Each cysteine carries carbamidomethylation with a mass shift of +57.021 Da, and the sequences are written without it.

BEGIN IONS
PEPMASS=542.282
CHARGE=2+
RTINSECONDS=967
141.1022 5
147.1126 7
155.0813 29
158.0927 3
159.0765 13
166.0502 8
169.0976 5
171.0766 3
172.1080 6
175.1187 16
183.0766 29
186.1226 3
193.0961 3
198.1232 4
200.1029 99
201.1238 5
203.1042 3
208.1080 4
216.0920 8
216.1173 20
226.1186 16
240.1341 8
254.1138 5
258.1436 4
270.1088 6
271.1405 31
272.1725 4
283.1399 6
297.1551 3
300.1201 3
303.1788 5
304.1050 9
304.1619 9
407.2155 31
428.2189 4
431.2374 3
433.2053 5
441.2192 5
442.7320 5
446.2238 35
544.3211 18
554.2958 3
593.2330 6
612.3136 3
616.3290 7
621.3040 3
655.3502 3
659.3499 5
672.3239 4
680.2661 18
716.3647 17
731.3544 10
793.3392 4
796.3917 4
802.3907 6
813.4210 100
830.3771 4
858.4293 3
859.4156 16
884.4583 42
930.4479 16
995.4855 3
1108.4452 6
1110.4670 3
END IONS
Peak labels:
- 175.1187: y1+
- 813.4210: y7+
- 407.2155: y7++
- 884.4583: y8+
- 442.7320: y8++
- 200.1029: b2+
- 271.1405: b3+
- 659.3499: b7+
- 158.0927: y1-NH3+
- 796.3917: y7-NH3+
- 995.4855: y9-NH3+
- 183.0766: b2-NH3+
- 254.1138: b3-NH3+
- 172.1080: a2+
Putative IDs:
- AQAALFGSYR [0.85]
Modified residues: none; Theoretical neutral mass: 1082.5509 Da; Intensity explained: 49%; Backbone bonds with an ion: 4 of 9; Organism: Bos taurus

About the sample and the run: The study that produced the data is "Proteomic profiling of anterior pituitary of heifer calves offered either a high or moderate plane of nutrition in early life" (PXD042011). Taxon: Bos taurus. Sample details: material: anterior pituitary; time: 21 weeks of age. Peptides were produced with trypsin as the protease. The mass spectrometer used was Q Exactive HF, with HCD as the fragmentation method.